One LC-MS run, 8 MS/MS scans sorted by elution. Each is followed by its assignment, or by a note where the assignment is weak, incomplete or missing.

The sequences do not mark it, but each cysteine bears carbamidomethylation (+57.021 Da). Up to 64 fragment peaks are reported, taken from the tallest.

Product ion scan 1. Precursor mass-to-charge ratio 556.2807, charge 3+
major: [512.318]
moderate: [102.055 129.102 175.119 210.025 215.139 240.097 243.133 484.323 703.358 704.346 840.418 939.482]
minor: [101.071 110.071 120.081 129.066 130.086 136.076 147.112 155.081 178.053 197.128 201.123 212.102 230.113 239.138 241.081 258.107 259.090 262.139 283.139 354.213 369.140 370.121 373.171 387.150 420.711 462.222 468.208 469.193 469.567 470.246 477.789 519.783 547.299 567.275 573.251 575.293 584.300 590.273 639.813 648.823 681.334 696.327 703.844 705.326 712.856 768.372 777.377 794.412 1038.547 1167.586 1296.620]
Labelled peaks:
147.112 → y(1) +K
262.139 → y(2) +D
462.222 → y(4) +AT(fo)
590.273 → y(5) +Q
703.358 → y(6) +L
840.418 → y(7) +H
420.711 → y(7)(2+)
939.482 → y(8) +V
470.246 → y(8)(2+)
1038.547 → y(9) +V
519.783 → y(9)(2+)
1167.586 → y(10) +E
584.300 → y(10)(2+)
1296.620 → y(11) +E
648.823 → y(11)(2+)
712.856 → y(12)(2+) +Q
777.377 → y(13)(2+) +E
243.133 → b(2) +LE
129.102 → y(1)-H2O
130.086 → y(1)-NH3
373.171 → y(3)-H2O
573.251 → y(5)-NH3
575.293 → y(10)-H2O(2+)
639.813 → y(11)-H2O(2+)
703.844 → y(12)-H2O(2+)
704.346 → y(12)-NH3(2+)
768.372 → y(13)-H2O(2+)
215.139 → a(2)
230.113 → int EQ-CO
240.097 → int EQ-H2O
241.081 → int EE-H2O
258.107 → int EQ
259.090 → int EE
369.140 → int EQE-H2O
387.150 → int EQE
101.071 → imm. Q
102.055 → imm. E
110.071 → imm. H
Proposed sequence: LEQEEVVHLQAT(fo)DK
Conf.: 0.90
Modified residues: formylation on T12; Bonds covered: 12 of 13; Order not fixed by the main ion series: A11-T12

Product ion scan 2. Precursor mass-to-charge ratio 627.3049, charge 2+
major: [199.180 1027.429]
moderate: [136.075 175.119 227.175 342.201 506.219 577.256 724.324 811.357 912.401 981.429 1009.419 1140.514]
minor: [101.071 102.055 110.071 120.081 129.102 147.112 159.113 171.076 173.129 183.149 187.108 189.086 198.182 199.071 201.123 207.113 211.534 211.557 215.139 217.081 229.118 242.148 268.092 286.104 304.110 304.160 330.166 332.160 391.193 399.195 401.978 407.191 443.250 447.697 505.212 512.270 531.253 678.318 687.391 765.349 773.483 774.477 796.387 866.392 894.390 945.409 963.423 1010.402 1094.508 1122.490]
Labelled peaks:
175.119 → y(1) +R
304.160 → y(2) +E
391.193 → y(3) +S
506.219 → y(4) +S(fo)
577.256 → y(5) +A
724.324 → y(6) +F
811.357 → y(7) +S
912.401 → y(8) +T
1027.429 → y(9) +D
1140.514 → y(10) +L
227.175 → b(2) +LL
342.201 → b(3) +D
443.250 → b(4) +T
894.390 → y(8)-H2O
447.697 → y(8)-H2O(2+)
1009.419 → y(9)-H2O
1010.402 → y(9)-NH3
505.212 → y(9)-H2O(2+)
512.270 → b(5)-H2O
199.180 → a(2)
171.076 → int TS-H2O
189.086 → int TS
199.071 → int DT-H2O
201.123 → int LD-CO
217.081 → int DT
229.118 → int LD
286.104 → int DTS-H2O
304.110 → int DTS
330.166 → int LDT
407.191 → int TSFA
102.055 → imm. E
120.081 → imm. F
Proposed sequence: LLDTSFAS(fo)SER
Conf.: 0.80
Close rivals: LLDTSFASS(fo)ER (0.05)
Same sequence; the site is what is uncertain.

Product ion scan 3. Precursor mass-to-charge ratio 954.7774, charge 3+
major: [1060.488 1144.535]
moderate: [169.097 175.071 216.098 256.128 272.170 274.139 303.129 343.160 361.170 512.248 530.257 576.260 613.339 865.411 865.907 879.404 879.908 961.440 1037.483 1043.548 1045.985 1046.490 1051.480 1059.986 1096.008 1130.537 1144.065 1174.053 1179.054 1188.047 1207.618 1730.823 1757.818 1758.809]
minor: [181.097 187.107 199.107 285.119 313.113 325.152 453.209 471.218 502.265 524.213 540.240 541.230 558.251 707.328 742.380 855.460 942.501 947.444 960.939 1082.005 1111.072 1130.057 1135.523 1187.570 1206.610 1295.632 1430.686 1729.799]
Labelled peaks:
272.170 → y(2) +PR
613.339 → y(5) +QNV
742.380 → y(6) +E
855.460 → y(7) +L
942.501 → y(8) +S
1043.548 → y(9) +T
1206.610 → y(10) +Y
1430.686 → y(12) +SH
1757.818 → y(15) +PS(fo)D
879.404 → y(15)(2+)
1059.986 → y(18)(2+) +PTY
175.071 → b(2) +SS
274.139 → b(3) +V
361.170 → b(4) +S
576.260 → b(6) +QS
707.328 → y(12)-NH3(2+)
1051.480 → y(18)-NH3(2+)
1135.523 → y(20)-NH3(2+)
1179.054 → y(21)-NH3(2+)
256.128 → b(3)-H2O
343.160 → b(4)-H2O
471.218 → b(5)-H2O
558.251 → b(6)-H2O
285.119 → int SQS-H2O
303.129 → int SQS
530.257 → int PAPTY
879.908 → y(15)(2+) M+1
1207.618 → y(10) M+1
1758.809 → y(15) M+1
Proposed sequence: SSVSQSPAPTYPS(fo)DSHYTSLEQNVPR
Conf.: 0.60
Close rivals: SSVSQSPAPTYPSDS(fo)HYTSLEQNVPR (0.20)
Same sequence; the site is what is uncertain.

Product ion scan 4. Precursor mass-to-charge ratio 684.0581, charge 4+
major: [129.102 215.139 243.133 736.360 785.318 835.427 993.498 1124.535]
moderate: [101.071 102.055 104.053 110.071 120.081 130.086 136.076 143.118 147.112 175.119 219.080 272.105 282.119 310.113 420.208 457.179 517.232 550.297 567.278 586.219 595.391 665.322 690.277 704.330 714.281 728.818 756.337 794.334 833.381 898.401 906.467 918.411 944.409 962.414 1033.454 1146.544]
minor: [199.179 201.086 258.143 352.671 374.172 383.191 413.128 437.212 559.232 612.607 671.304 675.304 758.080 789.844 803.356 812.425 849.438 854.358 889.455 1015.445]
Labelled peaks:
147.112 → y(1) +K
420.208 → y(4) +GSE
567.278 → y(5) +F
704.330 → y(6) +H
352.671 → y(6)(2+)
833.381 → y(7) +E
962.414 → y(8) +E
1033.454 → y(9) +A
517.232 → y(9)(2+)
1146.544 → y(10) +I
789.844 → y(14)(2+)
854.358 → y(15)(2+) +E
918.411 → y(16)(2+) +K
612.607 → y(16)(3+)
310.113 → b(3) +S(fo)GH
457.179 → b(4) +F
586.219 → b(5) +E
714.281 → b(6) +Q
785.318 → b(7) +A
898.401 → b(8) +I
671.304 → b(12)(2+)
728.818 → b(13)(2+) +D
794.334 → b(14)(2+) +M
1015.445 → b(18)(2+)
129.102 → y(1)-H2O
130.086 → y(1)-NH3
258.143 → y(2)-H2O
944.409 → y(8)-H2O
282.119 → a(3)
201.086 → int AE
101.071 → imm. Q
102.055 → imm. E
104.053 → imm. M
110.071 → imm. H
120.081 → imm. F
Proposed sequence: S(fo)GHFEQAIKEGEDMIAEEHFGSEK
Conf.: 0.40
Close rivals: (fo)-SGHFEQAIKEGEDMIAEEHFGSEK (0.40)
Same sequence; the site is what is uncertain.

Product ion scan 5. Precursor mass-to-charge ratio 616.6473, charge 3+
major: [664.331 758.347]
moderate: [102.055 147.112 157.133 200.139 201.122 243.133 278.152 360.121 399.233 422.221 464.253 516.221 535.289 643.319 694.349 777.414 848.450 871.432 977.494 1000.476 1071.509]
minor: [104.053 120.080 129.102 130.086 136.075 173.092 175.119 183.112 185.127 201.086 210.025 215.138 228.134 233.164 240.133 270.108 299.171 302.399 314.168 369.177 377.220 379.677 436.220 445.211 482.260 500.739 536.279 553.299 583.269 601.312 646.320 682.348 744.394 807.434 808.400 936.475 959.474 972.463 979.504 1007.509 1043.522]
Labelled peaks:
147.112 → y(1) +K
278.152 → y(2) +M
377.220 → y(3) +V
464.253 → y(4) +S
535.289 → y(5) +A
664.331 → y(6) +E
777.414 → y(7) +I
848.450 → y(8) +A
977.494 → y(9) +E
243.133 → b(2) +(fo)-TI
399.233 → b(3) +R
643.319 → b(5) +PM(ox)
758.347 → b(6) +D
379.677 → b(6)(2+)
871.432 → b(7) +I
436.220 → b(7)(2+)
1000.476 → b(8) +E
500.739 → b(8)(2+)
1071.509 → b(9) +A
129.102 → y(1)-H2O
130.086 → y(1)-NH3
646.320 → y(6)-H2O
959.474 → y(9)-H2O
240.133 → b(4)-NH3(2+)
694.349 → b(6)-CH4SO
807.434 → b(7)-CH4SO
936.475 → b(8)-CH4SO
1007.509 → b(9)-CH4SO
102.055 → a(1)
215.138 → a(2)
1043.522 → a(9)
157.133 → int AI-CO
173.092 → int EA-CO
185.127 → int AI
201.086 → int EA
314.168 → int IEA
360.121 → int PM(ox)D
516.221 → int RPM(ox)D
104.053 → imm. M
Proposed sequence: (fo)-TIRPM(ox)DIEAIEASVMK
Conf.: 0.65
Close rivals: T(fo)IRPM(ox)DIEAIEASVMK (0.20)
Same sequence; the site is what is uncertain.

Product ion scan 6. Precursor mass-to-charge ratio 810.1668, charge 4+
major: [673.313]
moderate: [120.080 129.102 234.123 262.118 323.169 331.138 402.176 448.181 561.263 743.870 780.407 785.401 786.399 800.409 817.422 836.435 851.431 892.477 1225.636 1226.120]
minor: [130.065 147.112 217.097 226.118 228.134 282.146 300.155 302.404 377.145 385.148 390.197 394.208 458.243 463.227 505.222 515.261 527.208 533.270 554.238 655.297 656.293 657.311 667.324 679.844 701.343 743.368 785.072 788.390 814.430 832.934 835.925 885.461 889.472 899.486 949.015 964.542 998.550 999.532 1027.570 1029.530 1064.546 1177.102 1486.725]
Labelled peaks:
147.112 → y(1) +K
390.197 → y(3) +NE
505.222 → y(4) +D
673.313 → y(6) +PA
786.399 → y(7) +I
899.486 → y(8) +L
1027.570 → y(9) +K
679.844 → y(12)(2+) +SED
1486.725 → y(14) +GA
743.870 → y(14)(2+)
800.409 → y(15)(2+) +I
835.925 → y(16)(2+) +A
892.477 → y(17)(2+) +L
949.015 → y(18)(2+) +I
1064.546 → y(20)(2+) +AC
1177.102 → y(22)(2+) +PQ
785.072 → y(22)(3+)
1225.636 → y(23)(2+) +P
817.422 → y(23)(3+)
262.118 → b(2) +NF
377.145 → b(3) +S(fo)
448.181 → b(4) +A
561.263 → b(5) +I
788.390 → b(7) +IN
129.102 → y(1)-H2O
130.065 → y(2)-NH3(2+)
655.297 → y(6)-H2O
656.293 → y(6)-NH3
234.123 → a(2)
533.270 → a(5)
226.118 → int PQ
228.134 → int IN
282.146 → int S(fo)AI-H2O
300.155 → int S(fo)AI
323.169 → int PPQ
394.208 → int PPQA
458.243 → int ACIL
527.208 → int PADNE
554.238 → int PPQAC
667.324 → int PPQACI
120.080 → imm. F
785.401 → y(22)(3+) M+1
836.435 → y(16)(2+) M+1
1226.120 → y(23)(2+) M+1
Proposed sequence: NFS(fo)AIINPPQACILAIGASEDKLIPADNEK
Conf.: 0.75
Close rivals: (fo)-NFSAIINPPQACILAIGASEDKLIPADNEK (0.05)
Same sequence; the site is what is uncertain.

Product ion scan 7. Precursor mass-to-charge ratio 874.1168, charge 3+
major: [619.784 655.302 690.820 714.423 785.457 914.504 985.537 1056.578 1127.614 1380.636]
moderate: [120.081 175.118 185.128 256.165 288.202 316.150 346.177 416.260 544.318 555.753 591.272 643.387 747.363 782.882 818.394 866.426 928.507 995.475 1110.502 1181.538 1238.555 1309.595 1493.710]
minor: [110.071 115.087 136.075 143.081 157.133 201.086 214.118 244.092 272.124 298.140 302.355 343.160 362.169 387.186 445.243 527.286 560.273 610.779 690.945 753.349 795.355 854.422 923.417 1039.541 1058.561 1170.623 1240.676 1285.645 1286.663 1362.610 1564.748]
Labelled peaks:
175.118 → y(1) +R
288.202 → y(2) +L
416.260 → y(3) +Q
544.318 → y(4) +Q
643.387 → y(5) +V
714.423 → y(6) +A
785.457 → y(7) +A
914.504 → y(8) +E
985.537 → y(9) +A
1056.578 → y(10) +A
1127.614 → y(11) +A
316.150 → b(3) +TS(fo)V
387.186 → b(4) +A
753.349 → b(7) +QTH
866.426 → b(8) +L
995.475 → b(9) +E
1110.502 → b(10) +D
555.753 → b(10)(2+)
1181.538 → b(11) +A
591.272 → b(11)(2+)
1238.555 → b(12) +G
619.784 → b(12)(2+)
1309.595 → b(13) +A
655.302 → b(13)(2+)
1380.636 → b(14) +A
690.820 → b(14)(2+)
1493.710 → b(15) +I
747.363 → b(15)(2+)
1564.748 → b(16) +A
782.882 → b(16)(2+)
818.394 → b(17)(2+) +A
527.286 → y(4)-NH3
1039.541 → y(10)-NH3
298.140 → b(3)-H2O
610.779 → b(12)-H2O(2+)
115.087 → int AA-CO
143.081 → int AA
157.133 → int AI-CO
185.128 → int AI
201.086 → int AE
214.118 → int AAA
244.092 → int DAG
256.165 → int AAI
272.124 → int AAE
343.160 → int AAAE
110.071 → imm. H
Proposed sequence: TS(fo)VAQTHLEDAGAAIAAAEAAVQQLR
Conf.: 0.45
Close rivals: T(fo)SVAQTHLEDAGAAIAAAEAAVQQLR (0.35)
Same sequence; the site is what is uncertain.
Protein: Protein piccolo (Pclo, Q9QYX7); Protein positions: 4830-4855

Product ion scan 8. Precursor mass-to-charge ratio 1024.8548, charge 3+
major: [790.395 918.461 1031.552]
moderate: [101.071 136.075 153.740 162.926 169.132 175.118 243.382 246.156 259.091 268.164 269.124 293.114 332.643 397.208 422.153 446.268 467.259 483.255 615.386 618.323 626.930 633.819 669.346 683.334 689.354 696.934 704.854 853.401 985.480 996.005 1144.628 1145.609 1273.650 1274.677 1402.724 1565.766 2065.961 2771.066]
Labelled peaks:
175.118 → y(1) +R
246.156 → y(2) +A
446.268 → y(4) +SI
689.354 → y(6) +S(fo)Q
790.395 → y(7) +T
918.461 → y(8) +Q
1031.552 → y(9) +L
1144.628 → y(10) +I
1273.650 → y(11) +E
1402.724 → y(12) +E
1565.766 → y(13) +Y
483.255 → b(5)
683.334 → b(7) +AE
269.124 → b(3)-H2O
853.401 → b(9)-H2O
259.091 → int EE
268.164 → int PVA
293.114 → int YE
397.208 → int PVAE
422.153 → int YEE
467.259 → int PAGLGA
101.071 → imm. Q
136.075 → imm. Y
Proposed sequence: ASQPVAESTPAGLGAAVYEEILQTS(fo)QSIAR
Conf.: 0.35

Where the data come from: The study's record names Mus musculus and Rattus norvegicus. Experimental condition: material: brain plasma membrane-enriched fraction; genotype: TRPC1 knockout; treatment: affinity purification with anti-TRPC1 antibodies (1A+1B); extract: solubilised in ComplexioLyte CL-91. Cleavage enzyme: trypsin.